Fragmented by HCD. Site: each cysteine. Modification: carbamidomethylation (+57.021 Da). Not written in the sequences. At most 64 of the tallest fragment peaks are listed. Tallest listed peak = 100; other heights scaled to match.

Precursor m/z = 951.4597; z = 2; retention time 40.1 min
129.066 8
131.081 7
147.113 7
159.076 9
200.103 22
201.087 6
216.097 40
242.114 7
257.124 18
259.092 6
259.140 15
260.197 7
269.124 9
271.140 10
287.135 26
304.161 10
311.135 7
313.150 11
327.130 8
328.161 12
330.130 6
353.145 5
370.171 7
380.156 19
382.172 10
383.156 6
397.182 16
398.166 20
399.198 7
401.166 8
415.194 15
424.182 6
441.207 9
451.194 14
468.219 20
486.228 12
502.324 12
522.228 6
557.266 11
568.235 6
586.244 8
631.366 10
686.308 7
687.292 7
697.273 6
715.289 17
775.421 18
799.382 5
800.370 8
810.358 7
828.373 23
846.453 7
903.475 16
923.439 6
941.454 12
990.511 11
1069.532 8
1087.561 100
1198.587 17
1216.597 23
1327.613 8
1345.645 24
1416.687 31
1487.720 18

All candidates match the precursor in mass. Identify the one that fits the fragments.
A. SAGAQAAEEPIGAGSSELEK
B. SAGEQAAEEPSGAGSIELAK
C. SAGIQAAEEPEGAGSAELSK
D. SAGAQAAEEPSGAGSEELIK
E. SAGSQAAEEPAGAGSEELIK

D (SAGAQAAEEPSGAGSEELIK). Totals of matched b and y ions: 14 for A, 3 for B, 3 for C, 20 for D and 9 for E.

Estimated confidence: confident, 99%
Fragment assignments:
- y1, 147.11
- y2, 260.20
- y4, 502.32
- y5, 631.37
- y7, 775.42
- y8, 846.45
- y9, 903.48
- y10, 990.51
- y11, 1087.56
- y12, 1216.60
- y13, 1345.65
- y14, 1416.69
- y15, 1487.72
- b2, 159.08
- b3, 216.10
- b4, 287.14
- b5, 415.19
- b6, 486.23
- b7, 557.27
- b8, 686.31
- y12-H2O, 1198.59
- y16-H2O++, 799.38
- b4-H2O, 269.12
- b5-H2O, 397.18
- b5-NH3, 398.17
- b6-H2O, 468.22
- a2, 131.08
- a4, 259.14
- internal AG, 129.07
- internal AQ, 200.10
- internal AE, 201.09
- internal PSG, 242.11
- internal GAQ, 257.12
- internal EE, 259.09
- internal AQA, 271.14
- internal PSGA, 313.15
- internal AGAQ, 328.16
- internal AEE, 330.13
- internal PSGAG, 370.17
- internal AAEE, 401.17